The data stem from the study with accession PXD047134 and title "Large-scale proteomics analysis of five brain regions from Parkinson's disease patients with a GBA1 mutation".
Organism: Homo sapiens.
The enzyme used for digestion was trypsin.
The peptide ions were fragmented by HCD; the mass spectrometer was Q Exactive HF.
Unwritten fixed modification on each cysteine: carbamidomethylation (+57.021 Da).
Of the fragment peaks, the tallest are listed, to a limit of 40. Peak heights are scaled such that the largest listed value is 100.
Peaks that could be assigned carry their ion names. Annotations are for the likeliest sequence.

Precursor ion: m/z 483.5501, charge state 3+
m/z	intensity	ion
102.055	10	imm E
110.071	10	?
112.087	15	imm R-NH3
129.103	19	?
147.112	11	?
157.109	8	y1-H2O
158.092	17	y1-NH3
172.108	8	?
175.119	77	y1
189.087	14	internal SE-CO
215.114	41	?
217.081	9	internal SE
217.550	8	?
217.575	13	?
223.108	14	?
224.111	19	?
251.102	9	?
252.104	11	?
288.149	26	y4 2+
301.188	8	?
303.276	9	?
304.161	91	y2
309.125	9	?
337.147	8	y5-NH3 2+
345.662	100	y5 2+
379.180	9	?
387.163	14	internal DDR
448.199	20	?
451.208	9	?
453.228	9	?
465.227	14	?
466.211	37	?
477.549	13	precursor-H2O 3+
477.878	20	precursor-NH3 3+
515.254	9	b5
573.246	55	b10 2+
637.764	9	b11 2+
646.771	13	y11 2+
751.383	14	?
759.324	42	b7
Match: RSPSSEDDRDER (99%)
Modified residues: none
Molecular formula: C54H89N21O26
Theoretical neutral mass: 1447.6288 Da
Error: -0.2 ppm
Matched intensity: 65%
Backbone bonds with an ion: 6 of 11
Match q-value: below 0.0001
Source protein: Katanin p80 WD40 repeat-containing subunit B1 (KATNB1, Q9BVA0)
Position in protein: 359-370
Organism: Homo sapiens
Precursor neutral mass: 1447.628 Da